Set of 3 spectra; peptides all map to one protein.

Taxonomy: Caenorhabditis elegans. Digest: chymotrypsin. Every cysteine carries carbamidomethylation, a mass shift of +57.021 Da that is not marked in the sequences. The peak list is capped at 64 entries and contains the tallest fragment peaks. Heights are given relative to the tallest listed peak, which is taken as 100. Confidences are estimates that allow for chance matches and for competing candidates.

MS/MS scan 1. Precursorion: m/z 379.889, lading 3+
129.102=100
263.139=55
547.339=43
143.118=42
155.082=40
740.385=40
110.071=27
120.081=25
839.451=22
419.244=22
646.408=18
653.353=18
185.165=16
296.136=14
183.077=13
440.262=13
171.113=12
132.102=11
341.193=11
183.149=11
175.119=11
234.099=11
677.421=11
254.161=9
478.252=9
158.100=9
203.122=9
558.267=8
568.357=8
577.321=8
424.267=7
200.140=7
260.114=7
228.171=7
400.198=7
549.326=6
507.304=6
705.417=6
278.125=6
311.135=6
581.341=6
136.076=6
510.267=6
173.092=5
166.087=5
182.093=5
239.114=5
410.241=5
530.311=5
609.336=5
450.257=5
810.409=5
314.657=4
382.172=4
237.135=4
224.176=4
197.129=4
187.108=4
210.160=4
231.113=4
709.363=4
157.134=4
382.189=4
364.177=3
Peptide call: AVKVSPRHPF - 99%
Peak assignments: 263.139: y2, 143.118: a2, 740.385: y6, 110.071: immonium H, 120.081: immonium F, 839.451: y7, 653.353: y5, 440.262: int VSPR, 171.113: b2, 341.193: int SPR, 478.252: int SPRH, 400.198: y3, 166.087: y1, 382.189: y3-H2O

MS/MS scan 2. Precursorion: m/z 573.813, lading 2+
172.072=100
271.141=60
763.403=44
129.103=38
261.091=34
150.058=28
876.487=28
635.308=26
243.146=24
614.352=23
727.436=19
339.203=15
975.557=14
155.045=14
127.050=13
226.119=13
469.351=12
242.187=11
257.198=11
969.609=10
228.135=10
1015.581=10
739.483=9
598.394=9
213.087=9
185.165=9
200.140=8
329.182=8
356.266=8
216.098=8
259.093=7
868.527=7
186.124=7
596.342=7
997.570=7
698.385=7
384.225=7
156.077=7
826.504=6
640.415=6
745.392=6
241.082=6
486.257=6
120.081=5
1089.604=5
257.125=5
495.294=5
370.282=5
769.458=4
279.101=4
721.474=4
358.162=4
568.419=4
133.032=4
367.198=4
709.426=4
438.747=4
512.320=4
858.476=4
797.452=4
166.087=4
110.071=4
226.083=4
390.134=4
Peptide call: GNVIKKVEEM - 99%
Peak assignments: 172.072: b2, 271.141: b3, 763.403: y6, 261.091: y2-H2O, 150.058: y1, 876.487: y7, 635.308: y5, 243.146: a3, 975.557: y8, 155.045: b2-NH3, 469.351: int VIKK, 242.187: int IK, 257.198: int KK, 739.483: b7, 356.266: int KKV, 259.093: int EE, 868.527: b8, 997.570: b9, 384.225: b4, 640.415: b6, 745.392: y6-H2O, 241.082: int EE-H2O, 486.257: int KVEE, 1089.604: y9, 495.294: b5-NH3, 370.282: int IKK, 279.101: y2, 721.474: b7-H2O, 358.162: int VEE, 367.198: b4-NH3, 438.747: y7^2, 512.320: b5, 858.476: y7-H2O, 390.134: y3-H2O

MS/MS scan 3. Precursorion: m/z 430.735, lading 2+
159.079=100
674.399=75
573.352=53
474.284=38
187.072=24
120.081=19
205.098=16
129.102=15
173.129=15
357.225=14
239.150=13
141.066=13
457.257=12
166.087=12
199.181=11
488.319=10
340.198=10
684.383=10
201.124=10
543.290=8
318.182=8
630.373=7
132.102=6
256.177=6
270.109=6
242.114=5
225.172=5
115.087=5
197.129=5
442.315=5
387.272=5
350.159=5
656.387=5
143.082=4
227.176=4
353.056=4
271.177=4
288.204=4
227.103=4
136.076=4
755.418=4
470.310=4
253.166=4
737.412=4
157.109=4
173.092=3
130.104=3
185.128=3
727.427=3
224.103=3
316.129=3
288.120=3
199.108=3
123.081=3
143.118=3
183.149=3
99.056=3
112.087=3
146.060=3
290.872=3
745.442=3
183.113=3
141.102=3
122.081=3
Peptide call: DATVRLW - 99%
Peak assignments: 159.079: a2, 674.399: y5, 573.352: y4, 474.284: y3, 187.072: b2, 205.098: y1, 173.129: int TV-CO, 357.225: int TVR, 457.257: y3-NH3, 201.124: int TV, 543.290: b5, 318.182: y2, 256.177: int VR, 270.109: b3-H2O, 656.387: y5-H2O, 470.310: int TVRL, 173.092: int AT, 727.427: y6-H2O, 288.120: b3, 112.087: immonium R-NH3, 745.442: y6, 183.113: int TV-H2O

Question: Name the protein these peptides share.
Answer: Pleiotropic regulator 1 (plrg-1, G5EEL2).

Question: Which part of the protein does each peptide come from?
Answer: GNVIKKVEEM (75-84), AVKVSPRHPF (231-240), DATVRLW (331-337).

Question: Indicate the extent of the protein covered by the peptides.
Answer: They cover 27 of 494 residues (5%).